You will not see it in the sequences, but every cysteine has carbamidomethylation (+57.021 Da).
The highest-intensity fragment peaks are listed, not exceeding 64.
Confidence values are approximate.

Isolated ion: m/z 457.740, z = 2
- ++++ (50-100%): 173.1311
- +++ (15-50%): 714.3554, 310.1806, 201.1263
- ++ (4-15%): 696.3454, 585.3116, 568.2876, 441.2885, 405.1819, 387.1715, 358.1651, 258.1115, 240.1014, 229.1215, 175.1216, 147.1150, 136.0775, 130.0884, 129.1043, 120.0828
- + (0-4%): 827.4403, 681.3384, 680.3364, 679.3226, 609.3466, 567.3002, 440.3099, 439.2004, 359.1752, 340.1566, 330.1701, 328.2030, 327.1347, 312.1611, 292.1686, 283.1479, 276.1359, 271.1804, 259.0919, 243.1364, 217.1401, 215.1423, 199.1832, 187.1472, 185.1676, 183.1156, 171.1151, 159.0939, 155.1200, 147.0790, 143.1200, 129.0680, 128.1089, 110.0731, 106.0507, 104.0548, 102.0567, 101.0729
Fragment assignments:
* 147.12 = y1
* 310.18 = y2
* 585.31 = y4
* 714.36 = y5
* 827.44 = y6
* 201.13 = b2
* 330.17 = b3
* 129.10 = y1-H2O
* 130.09 = y1-NH3
* 292.17 = y2-H2O
* 567.30 = y4-H2O
* 568.29 = y4-NH3
* 696.35 = y5-H2O
* 183.12 = b2-H2O
* 312.16 = b3-H2O
* 173.13 = a2
* 215.14 = int(LE-CO)
* 240.10 = int(EQ-H2O)
* 243.14 = int(LE)
* 258.11 = int(EQ)
* 276.14 = int(QF)
* 387.17 = int(EQF-H2O)
* 405.18 = int(EQF)
* 439.20 = int(QFY)
* 101.07 = Q immonium
* 102.06 = E immonium
* 120.08 = F immonium
* 136.08 = Y immonium
Proposed peptides:
#1 SLEQFYK | 0.98
Modified residues: none
Elemental formula: C43H63N9O13
Monoisotopic mass: 913.4545 Da
Intensity explained: 80%
Protein match: Fe-S cluster assembly protein SufB (sufB, A0A1D2KL64)
Taxon: Brochothrix thermosphacta
Precursor neutral mass: 913.465 Da
Residues whose order the peaks leave open: Q4-F5

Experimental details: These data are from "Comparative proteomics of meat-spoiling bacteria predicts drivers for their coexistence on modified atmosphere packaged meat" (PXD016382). Sample details: material: bacterial cells; medium: meat simulation medium; time: exponential growth phase. The proteins had been digested by trypsin. How were the spectra acquired? On Q Exactive HF-X, using HCD.